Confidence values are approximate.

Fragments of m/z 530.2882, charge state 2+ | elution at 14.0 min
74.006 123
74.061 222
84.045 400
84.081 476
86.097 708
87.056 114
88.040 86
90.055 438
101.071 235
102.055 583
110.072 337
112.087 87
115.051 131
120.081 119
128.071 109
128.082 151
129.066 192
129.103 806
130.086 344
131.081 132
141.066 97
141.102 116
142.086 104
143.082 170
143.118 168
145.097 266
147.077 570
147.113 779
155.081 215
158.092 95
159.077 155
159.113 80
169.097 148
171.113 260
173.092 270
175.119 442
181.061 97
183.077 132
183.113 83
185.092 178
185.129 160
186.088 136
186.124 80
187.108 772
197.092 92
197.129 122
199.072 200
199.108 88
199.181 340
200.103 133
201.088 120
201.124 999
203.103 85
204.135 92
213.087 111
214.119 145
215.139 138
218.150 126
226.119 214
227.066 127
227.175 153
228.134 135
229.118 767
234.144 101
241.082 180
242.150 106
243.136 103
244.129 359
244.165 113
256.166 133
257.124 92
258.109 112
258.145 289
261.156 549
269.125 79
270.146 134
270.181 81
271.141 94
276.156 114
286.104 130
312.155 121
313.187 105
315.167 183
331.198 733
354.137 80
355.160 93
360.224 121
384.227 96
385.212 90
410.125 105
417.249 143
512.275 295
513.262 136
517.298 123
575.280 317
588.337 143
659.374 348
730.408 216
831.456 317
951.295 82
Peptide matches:
1. VETAAAK[Carboxymethyl]PSK [0.75]
2. none of these [0.25]
Observed mass: 1058.562 Da
What each peak is: y1+ at 147.11 | y2+ at 234.14 | y3+ at 331.20 | y4+ at 517.30 | y5+ at 588.34 | y6+ at 659.37 | y7+ at 730.41 | y8+ at 831.46 | b2+ at 229.12 | y1-H2O+ at 129.10 | y1-NH3+ at 130.09 | y3-H2O+ at 313.19 | b3-H2O+ at 312.16 | a2+ at 201.12 | internal AAA at 214.12 | internal TAA-H2O at 226.12 | internal TAA at 244.13 | internal TAAA at 315.17 | imm T at 74.06 | imm E-H2O at 84.05 | imm K-NH3 at 84.08 | imm E at 102.06

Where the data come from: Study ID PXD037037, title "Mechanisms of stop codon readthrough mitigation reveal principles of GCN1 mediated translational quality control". The study's record names Caenorhabditis elegans and Homo sapiens. Digestion was done with trypsin. The spectra come from Q Exactive HF, and fragmentation was by HCD.